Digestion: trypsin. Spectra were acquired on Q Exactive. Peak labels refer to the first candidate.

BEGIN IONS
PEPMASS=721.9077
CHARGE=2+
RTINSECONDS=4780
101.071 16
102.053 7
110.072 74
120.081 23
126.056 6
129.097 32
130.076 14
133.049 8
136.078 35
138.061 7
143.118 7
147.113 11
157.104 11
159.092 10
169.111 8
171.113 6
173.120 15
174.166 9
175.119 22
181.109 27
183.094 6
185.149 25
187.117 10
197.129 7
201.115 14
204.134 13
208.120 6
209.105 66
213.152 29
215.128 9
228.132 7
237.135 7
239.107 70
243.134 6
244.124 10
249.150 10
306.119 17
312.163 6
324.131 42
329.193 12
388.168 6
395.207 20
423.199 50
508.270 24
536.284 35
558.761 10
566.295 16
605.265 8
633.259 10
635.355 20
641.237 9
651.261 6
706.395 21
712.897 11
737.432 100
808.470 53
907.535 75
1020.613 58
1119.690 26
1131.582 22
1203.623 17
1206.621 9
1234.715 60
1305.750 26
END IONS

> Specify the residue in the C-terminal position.
Arginine (R).

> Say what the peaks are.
{"y1": 175.119, "y3": 329.193, "y7": 737.432, "y8": 808.470, "y9": 907.535, "y10": 1020.613, "y11": 1119.690, "y12": 1234.715, "y13": 1305.750, "b2": 209.105, "b3": 324.131, "b4": 423.199, "b5": 536.284, "b6": 635.355, "b7": 706.395, "y3-NH3": 312.163, "b3-H2O": 306.119, "a2": 181.109, "a4": 395.207, "p-H2O^2": 712.897, "internal VA-CO": 143.118, "internal VA": 171.113, "imm(H)": 110.072}

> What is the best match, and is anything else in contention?
HADVIVAPPTLPGR (prob. 0.99)